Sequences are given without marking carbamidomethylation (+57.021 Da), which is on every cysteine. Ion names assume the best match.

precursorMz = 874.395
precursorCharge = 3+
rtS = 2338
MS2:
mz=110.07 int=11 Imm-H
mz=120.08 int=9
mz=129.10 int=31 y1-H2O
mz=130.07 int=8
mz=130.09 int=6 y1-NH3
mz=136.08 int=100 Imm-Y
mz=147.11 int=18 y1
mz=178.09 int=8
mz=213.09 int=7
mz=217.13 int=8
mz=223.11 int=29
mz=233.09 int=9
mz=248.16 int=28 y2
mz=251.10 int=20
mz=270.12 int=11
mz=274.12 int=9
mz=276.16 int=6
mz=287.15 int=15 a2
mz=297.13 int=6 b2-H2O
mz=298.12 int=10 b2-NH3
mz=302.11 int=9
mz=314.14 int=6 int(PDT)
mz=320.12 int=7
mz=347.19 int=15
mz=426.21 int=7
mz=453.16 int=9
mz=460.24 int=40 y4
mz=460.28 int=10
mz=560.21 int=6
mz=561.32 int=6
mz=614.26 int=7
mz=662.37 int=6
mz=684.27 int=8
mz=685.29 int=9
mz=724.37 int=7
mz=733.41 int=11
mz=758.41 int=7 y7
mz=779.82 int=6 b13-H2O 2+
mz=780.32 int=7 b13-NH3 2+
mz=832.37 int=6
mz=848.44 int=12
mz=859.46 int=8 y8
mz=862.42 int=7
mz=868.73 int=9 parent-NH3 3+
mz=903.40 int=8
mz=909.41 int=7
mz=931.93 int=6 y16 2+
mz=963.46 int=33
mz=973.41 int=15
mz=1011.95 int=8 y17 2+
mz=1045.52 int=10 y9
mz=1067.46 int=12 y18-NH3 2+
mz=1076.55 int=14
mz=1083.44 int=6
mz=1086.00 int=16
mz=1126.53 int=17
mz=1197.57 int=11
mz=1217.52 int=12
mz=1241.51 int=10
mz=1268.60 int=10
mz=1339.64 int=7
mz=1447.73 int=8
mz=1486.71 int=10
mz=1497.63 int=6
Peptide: QWGVQCTGEYTHEWTGLQPDTK (high, 90%)
Formula: C115H165N31O38S
Theoretical neutral mass: 2620.1653 Da
Bonds covered: 8 of 21
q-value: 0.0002
Order not fixed by the main ion series: Q1-Q5, T7-E13, G16-Q18, P19-D20
Likely interfering peptide: YSSDPSEYHAFAAAYNDATTIAEK, charge 3, m/z 874.73; its peaks: b2 (251.10); y2 (276.16); y3 (347.19); b4 (453.16); y4 (460.28); y5 (561.32); y6 (662.37); y7 (733.41); y8 (848.44); b14 (1497.63)

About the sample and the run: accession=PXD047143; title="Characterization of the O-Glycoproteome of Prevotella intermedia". Taxonomy: Prevotella intermedia ATCC 25611 = DSM 20706. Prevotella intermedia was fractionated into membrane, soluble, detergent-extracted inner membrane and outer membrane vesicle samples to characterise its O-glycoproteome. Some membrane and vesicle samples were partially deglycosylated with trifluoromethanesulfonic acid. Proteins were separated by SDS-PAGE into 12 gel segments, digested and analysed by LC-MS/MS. Experimental condition: strain: ATCC 25611. Proteins were subjected to digestion with trypsin. What were the spectra measured on? Orbitrap Fusion Lumos.